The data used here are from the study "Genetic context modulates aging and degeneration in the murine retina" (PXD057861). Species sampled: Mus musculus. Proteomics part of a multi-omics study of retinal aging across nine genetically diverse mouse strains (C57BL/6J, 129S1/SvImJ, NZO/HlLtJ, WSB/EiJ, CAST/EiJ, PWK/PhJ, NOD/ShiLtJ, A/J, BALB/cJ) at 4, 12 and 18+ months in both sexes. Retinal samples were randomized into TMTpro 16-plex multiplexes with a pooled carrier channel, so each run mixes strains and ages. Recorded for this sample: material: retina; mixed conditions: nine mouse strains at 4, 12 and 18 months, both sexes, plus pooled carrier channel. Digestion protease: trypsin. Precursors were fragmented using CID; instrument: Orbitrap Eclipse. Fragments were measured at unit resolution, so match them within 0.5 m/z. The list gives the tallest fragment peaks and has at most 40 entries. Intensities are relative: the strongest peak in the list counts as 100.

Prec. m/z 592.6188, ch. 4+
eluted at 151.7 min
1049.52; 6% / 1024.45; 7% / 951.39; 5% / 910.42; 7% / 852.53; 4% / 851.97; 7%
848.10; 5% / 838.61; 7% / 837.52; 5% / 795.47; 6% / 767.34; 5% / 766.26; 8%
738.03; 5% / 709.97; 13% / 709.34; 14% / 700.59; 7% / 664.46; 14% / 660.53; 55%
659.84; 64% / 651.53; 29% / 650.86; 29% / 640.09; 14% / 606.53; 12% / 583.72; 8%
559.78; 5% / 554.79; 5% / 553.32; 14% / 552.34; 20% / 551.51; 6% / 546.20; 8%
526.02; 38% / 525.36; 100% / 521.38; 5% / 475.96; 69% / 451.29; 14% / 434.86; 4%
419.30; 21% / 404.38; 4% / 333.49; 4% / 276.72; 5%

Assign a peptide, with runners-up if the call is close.
[+304.2071]-GALQYLVPILTQTLTK[+304.2071] (confident)

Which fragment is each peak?
276.72 -> y2^2; 419.30 -> b5^2; 451.29 -> y1; 475.96 -> b6^2; 525.36 -> b7^2; 546.20 -> b3; 552.34 -> y2; 554.79 -> y7^2; 650.86 -> y9-H2O^2; 659.84 -> y9^2; 709.34 -> y10^2; 766.26 -> y4 or y11^2; 837.52 -> b5; 838.61 -> y12-H2O^2; 851.97 -> b13^2; 1049.52 -> b7